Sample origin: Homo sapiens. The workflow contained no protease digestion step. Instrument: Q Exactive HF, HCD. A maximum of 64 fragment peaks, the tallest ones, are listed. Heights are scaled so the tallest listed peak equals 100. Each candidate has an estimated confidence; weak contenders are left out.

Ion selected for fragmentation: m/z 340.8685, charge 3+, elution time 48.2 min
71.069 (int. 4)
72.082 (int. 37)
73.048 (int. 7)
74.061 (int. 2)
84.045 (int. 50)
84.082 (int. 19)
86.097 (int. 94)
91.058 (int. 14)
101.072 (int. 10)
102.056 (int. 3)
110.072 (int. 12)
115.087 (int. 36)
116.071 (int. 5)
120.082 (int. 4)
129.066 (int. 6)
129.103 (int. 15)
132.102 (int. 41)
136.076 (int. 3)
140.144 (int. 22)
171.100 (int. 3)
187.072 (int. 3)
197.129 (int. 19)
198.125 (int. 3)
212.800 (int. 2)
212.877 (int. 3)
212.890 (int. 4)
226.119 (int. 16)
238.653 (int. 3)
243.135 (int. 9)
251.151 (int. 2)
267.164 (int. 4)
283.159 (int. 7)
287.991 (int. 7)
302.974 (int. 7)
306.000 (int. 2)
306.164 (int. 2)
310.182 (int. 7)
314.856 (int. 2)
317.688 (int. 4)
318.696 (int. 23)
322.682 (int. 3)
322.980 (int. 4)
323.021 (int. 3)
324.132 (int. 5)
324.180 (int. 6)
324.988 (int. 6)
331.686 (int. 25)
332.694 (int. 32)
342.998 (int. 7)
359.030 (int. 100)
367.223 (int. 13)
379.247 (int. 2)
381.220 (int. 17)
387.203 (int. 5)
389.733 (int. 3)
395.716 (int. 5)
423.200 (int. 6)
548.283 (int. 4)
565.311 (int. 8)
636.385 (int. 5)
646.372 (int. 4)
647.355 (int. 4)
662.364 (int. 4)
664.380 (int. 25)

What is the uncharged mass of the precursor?
The expression (m/z − 1.00728) × 3 evaluates to 1019.584 Da.

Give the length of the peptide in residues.
Number of residues: 9.

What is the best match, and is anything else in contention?
KLHGEVPQI (almost certain, 99%)

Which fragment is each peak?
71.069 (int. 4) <unassigned>
72.082 (int. 37) <immonium V>
73.048 (int. 7) <unassigned>
74.061 (int. 2) <unassigned>
84.045 (int. 50) <immonium E-H2O>
84.082 (int. 19) <immonium K-NH3>
86.097 (int. 94) <immonium L/I>
91.058 (int. 14) <unassigned>
101.072 (int. 10) <immonium Q>
102.056 (int. 3) <immonium E>
110.072 (int. 12) <immonium H>
115.087 (int. 36) <unassigned>
116.071 (int. 5) <unassigned>
120.082 (int. 4) <unassigned>
129.066 (int. 6) <unassigned>
129.103 (int. 15) <unassigned>
132.102 (int. 41) <y1>
136.076 (int. 3) <unassigned>
140.144 (int. 22) <unassigned>
171.100 (int. 3) <unassigned>
187.072 (int. 3) <unassigned>
197.129 (int. 19) <unassigned>
198.125 (int. 3) <unassigned>
212.800 (int. 2) <unassigned>
212.877 (int. 3) <unassigned>
212.890 (int. 4) <unassigned>
226.119 (int. 16) <unassigned>
238.653 (int. 3) <unassigned>
243.135 (int. 9) <y2-NH3>
251.151 (int. 2) <unassigned>
267.164 (int. 4) <unassigned>
283.159 (int. 7) <b5²⁺>
287.991 (int. 7) <unassigned>
302.974 (int. 7) <unassigned>
306.000 (int. 2) <unassigned>
306.164 (int. 2) <unassigned>
310.182 (int. 7) <unassigned>
314.856 (int. 2) <unassigned>
317.688 (int. 4) <unassigned>
318.696 (int. 23) <unassigned>
322.682 (int. 3) <unassigned>
322.980 (int. 4) <unassigned>
323.021 (int. 3) <unassigned>
324.132 (int. 5) <internal HGE>
324.180 (int. 6) <b6-NH3²⁺>
324.988 (int. 6) <unassigned>
331.686 (int. 25) <unassigned>
332.694 (int. 32) <b6²⁺>
342.998 (int. 7) <unassigned>
359.030 (int. 100) <unassigned>
367.223 (int. 13) <unassigned>
379.247 (int. 2) <b3>
381.220 (int. 17) <b7²⁺>
387.203 (int. 5) <unassigned>
389.733 (int. 3) <unassigned>
395.716 (int. 5) <unassigned>
423.200 (int. 6) <internal HGEV>
548.283 (int. 4) <b5-NH3>
565.311 (int. 8) <b5>
636.385 (int. 5) <a6>
646.372 (int. 4) <b6-H2O>
647.355 (int. 4) <b6-NH3>
662.364 (int. 4) <unassigned>
664.380 (int. 25) <b6>